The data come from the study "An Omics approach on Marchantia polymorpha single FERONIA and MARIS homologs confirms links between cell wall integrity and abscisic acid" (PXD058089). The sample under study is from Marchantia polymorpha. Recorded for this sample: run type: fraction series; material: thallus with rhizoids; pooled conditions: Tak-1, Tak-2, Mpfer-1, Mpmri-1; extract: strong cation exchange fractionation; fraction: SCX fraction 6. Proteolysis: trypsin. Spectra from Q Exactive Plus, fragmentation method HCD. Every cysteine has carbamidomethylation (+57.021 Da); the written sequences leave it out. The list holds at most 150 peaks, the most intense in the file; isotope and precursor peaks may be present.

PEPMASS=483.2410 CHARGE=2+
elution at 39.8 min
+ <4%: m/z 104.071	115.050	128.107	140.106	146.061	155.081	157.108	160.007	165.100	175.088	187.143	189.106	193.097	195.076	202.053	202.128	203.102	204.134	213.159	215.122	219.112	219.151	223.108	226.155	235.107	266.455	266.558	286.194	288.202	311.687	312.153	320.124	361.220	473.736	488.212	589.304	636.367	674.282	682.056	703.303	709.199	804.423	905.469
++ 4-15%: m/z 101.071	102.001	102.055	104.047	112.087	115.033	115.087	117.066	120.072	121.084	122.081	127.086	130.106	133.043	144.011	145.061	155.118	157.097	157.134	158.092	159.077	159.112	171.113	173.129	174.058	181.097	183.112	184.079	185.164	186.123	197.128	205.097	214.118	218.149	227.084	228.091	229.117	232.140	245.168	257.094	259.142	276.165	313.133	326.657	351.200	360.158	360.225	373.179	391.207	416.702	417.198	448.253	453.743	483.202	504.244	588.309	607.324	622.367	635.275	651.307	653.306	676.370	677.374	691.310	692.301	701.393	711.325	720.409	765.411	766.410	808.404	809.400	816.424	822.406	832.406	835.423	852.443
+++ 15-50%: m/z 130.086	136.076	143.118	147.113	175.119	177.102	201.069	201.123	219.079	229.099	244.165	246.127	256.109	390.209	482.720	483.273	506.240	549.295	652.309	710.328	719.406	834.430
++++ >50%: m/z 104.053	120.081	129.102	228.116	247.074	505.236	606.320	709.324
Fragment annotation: 175.119 -> y1 +R, 361.220 -> y3 +SV, 448.253 -> y4 +S, 549.295 -> y5 +T, 606.320 -> y6 +G, 719.406 -> y7 +L, 834.430 -> y8 +D, 247.074 -> b2 +MD, 360.158 -> b3 +L, 157.108 -> y1-18, 158.092 -> y1-17, 588.309 -> y6-18, 701.393 -> y7-18, 351.200 -> y7-18^2, 816.424 -> y8-18, 674.282 -> b7-18, 219.079 -> a2, 104.053 -> Imm-M, 112.087 -> Imm-R-17, 607.324 -> y6 iso1, 720.409 -> y7 iso1
Candidate peptides:
1. MDLGTSSVR - 99%
Formula: C38H68N12O15S
Error: +2.8 ppm
Intensity explained: 23%
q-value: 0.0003
Neutral mass: 964.467 Da
Order not fixed by the main ion series: S7-V8